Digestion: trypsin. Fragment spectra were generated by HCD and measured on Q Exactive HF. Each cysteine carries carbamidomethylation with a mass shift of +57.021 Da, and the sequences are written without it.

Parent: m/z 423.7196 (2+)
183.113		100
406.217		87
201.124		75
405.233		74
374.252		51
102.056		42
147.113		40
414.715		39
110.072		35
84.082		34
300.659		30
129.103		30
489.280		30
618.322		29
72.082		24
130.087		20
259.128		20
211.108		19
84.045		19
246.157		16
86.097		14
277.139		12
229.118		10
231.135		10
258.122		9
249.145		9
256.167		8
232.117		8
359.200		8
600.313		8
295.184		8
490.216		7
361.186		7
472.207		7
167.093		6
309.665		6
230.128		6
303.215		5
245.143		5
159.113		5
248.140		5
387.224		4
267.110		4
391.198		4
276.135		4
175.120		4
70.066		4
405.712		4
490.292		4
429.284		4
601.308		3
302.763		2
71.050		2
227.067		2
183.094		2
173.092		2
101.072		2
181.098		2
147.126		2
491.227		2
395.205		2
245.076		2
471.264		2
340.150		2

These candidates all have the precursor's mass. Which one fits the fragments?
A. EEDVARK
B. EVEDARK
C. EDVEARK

Best fit: B
Matched b and y ion counts: 4 for A, 9 for B and 5 for C.

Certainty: confident
Assignments:
| m/z | ion |
|---|---|
| 72.082 | imm(V) |
| 84.045 | imm(E-H2O) |
| 84.082 | imm(K-NH3) |
| 102.056 | a1 |
| 129.103 | y1-H2O |
| 130.087 | y1-NH3 |
| 147.113 | y1 |
| 201.124 | a2 |
| 211.108 | b2-H2O |
| 227.067 | internal-ED-H2O |
| 229.118 | b2 |
| 245.076 | internal-ED |
| 245.143 | y4²⁺ |
| 300.659 | y5-H2O²⁺ |
| 303.215 | y2 |
| 309.665 | y5²⁺ |
| 340.150 | b3-H2O |
| 359.200 | y6²⁺ |
| 374.252 | y3 |
| 414.715 | p-H2O²⁺ |
| 471.264 | y4-H2O |
| 489.280 | y4 |
| 600.313 | y5-H2O |
| 618.322 | y5 |